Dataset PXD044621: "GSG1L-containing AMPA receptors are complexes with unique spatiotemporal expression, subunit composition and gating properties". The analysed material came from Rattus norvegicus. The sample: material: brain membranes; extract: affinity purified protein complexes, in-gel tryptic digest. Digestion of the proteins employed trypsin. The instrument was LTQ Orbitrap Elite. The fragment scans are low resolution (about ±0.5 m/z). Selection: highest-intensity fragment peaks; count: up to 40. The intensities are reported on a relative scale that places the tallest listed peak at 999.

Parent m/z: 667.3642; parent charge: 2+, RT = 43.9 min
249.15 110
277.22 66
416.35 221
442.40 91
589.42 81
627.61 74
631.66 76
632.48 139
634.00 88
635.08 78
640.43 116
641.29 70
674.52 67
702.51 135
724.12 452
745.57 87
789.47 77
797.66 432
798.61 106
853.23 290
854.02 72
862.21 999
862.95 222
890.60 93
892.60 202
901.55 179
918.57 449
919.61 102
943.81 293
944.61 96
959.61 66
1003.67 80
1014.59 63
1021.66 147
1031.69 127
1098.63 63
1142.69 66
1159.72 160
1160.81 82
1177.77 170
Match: RK[Formyl]EFLSELQR [80%] / [Formyl]-RKEFLSELQR [5%]
Observed mass: 1332.714 Da
Peak labels for the leading candidate: 416.35 y_3 | 442.40 b_3 | 589.42 b_4 | 632.48 y_5 | 674.52 a_5 | 702.51 b_5 | 745.57 y_6 | 789.47 b_6 | 890.60 a_7 | 892.60 y_7 | 901.55 b_7-NH3 | 918.57 b_7 | 919.61 b_7 iso1 | 1014.59 b_8-NH3 | 1021.66 y_8 | 1031.69 b_8 | 1142.69 b_9-NH3 | 1159.72 b_9 | 1160.81 b_9 iso1 | 1177.77 y_9